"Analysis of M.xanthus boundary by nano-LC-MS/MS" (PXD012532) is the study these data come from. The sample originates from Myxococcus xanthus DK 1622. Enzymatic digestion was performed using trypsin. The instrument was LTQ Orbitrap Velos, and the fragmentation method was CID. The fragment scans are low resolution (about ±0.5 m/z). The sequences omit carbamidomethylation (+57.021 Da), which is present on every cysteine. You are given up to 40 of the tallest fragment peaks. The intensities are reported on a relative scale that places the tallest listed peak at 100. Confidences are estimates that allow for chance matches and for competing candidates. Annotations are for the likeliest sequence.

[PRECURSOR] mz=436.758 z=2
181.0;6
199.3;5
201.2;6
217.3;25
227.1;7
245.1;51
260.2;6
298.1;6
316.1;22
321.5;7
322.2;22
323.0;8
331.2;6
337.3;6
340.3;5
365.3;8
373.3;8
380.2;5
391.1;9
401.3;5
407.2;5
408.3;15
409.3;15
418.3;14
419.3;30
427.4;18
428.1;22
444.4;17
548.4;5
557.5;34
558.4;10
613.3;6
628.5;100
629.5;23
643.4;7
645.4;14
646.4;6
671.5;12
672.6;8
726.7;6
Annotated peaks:
260.2 → y2 +LK
373.3 → y3 +L
444.4 → y4 +A
557.5 → y5 +L
628.5 → y6 +A
245.1 → b2 +DE
316.1 → b3 +A
613.3 → b6 +LAL
227.1 → b2-H2O
298.1 → b3-H2O
428.1 → precursor-H2O^2
558.4 → y5 13C
629.5 → y6 13C
Potential peptides:
- DEALALLK, 0.99
Modified residues: none
Chemical formula: C39H69N9O13
Matched intensity: 53%
Backbone bonds with an ion: 5 of 7
Protein: Dienelactone hydrolase family protein (MXAN_7109, Q1CWK1)
Observed mass: 871.501 Da
Order not fixed by the main ion series: D1-E2, L7-K8